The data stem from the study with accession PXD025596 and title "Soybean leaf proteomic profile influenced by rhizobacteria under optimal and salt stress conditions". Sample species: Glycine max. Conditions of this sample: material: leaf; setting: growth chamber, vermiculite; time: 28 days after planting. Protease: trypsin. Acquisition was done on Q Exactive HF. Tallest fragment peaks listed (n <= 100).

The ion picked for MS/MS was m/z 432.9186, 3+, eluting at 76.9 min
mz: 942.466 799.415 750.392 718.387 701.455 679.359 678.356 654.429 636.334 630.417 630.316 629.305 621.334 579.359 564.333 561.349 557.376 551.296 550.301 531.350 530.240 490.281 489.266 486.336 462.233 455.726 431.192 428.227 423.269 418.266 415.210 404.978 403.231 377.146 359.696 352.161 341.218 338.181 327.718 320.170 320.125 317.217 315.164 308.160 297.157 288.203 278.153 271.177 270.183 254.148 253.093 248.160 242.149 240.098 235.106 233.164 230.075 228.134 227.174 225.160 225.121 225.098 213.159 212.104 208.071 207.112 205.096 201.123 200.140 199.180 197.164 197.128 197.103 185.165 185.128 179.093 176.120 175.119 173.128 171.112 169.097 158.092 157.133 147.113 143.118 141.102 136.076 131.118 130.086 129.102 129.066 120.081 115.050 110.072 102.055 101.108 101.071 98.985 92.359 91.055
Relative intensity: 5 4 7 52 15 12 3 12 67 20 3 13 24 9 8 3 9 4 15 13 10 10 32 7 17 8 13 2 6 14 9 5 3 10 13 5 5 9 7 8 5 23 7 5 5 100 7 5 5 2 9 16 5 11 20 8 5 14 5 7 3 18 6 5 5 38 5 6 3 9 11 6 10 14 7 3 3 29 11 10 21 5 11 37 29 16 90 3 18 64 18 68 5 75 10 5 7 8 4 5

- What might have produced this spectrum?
  KLLSHPAFDLR
ID confidence: 0.99

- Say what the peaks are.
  {"y1": 175.119, "y2": 288.203, "y3": 403.231, "y4": 550.301, "y5": 621.334, "y6": 718.387, "y6^2": 359.696, "y7^2": 428.227, "y8": 942.466, "b5": 579.359, "y1-NH3": 158.092, "y2-NH3": 271.177, "b2-NH3": 225.160, "b5-H2O": 561.349, "a1": 101.108, "internal LSH-H2O": 320.170, "internal LSH": 338.181, "internal PAFD": 431.192, "immonium H": 110.072, "immonium F": 120.081}
Further peaks fit a co-eluting peptide: YAVLGLTK [z=2] - y1 147.113, b2 235.106, y2 248.160, y4 418.266, y5 531.350, y6 630.417, y7 701.455